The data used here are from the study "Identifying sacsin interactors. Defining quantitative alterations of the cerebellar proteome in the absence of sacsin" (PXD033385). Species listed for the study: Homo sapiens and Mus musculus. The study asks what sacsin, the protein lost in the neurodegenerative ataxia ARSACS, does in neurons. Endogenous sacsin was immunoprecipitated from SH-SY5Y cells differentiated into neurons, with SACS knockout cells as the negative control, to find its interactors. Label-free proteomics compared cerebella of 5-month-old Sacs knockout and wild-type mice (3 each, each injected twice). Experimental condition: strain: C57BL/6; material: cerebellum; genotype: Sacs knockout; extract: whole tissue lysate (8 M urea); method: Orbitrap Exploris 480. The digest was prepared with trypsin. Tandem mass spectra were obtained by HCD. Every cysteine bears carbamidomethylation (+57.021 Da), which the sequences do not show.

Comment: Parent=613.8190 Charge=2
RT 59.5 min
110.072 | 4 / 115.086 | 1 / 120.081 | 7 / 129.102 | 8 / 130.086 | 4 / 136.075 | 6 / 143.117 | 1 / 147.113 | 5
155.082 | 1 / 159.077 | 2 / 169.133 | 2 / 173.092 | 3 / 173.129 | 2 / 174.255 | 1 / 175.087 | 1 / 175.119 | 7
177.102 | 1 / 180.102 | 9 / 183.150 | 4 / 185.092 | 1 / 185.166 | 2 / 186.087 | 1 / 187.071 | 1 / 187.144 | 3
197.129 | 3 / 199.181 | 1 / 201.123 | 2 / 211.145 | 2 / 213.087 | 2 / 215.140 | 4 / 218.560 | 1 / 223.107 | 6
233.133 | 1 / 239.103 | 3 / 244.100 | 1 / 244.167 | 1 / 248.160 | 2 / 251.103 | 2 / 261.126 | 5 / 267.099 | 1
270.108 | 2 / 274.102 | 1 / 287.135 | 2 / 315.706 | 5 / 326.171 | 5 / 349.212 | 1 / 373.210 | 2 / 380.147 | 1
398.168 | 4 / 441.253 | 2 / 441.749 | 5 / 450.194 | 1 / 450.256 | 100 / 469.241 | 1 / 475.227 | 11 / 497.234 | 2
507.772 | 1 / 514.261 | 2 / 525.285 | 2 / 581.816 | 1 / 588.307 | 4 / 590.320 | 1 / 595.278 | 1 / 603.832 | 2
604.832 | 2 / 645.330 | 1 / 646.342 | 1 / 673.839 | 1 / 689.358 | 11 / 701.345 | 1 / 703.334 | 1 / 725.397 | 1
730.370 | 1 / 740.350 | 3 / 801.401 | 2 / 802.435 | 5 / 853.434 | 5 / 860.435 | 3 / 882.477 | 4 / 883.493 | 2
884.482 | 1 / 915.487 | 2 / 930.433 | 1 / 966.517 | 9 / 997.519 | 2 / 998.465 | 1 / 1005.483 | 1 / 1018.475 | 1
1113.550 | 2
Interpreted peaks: 147.113 -> y1, 248.160 -> y2, 349.212 -> y3, 740.350 -> y6, 853.434 -> y7, 966.517 -> y8, 1113.550 -> y9, 261.126 -> b2, 129.102 -> y1-H2O, 130.086 -> y1-NH3, 197.129 -> b2-CH4SO, 860.435 -> b7-H2O, 915.487 -> b8-CH4SO, 233.133 -> a2, 120.081 -> immonium F
Possible peptides:
1) IM[+15.9949]LLDEFTTK | fairly high, 90%
Precursor mass error: -2.4 ppm
Share of listed intensity explained: 17%
Cleavages seen: 7 of 9
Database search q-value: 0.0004
Precursor neutral mass: 1225.623 Da
Order not shown by the fragments: D5-F7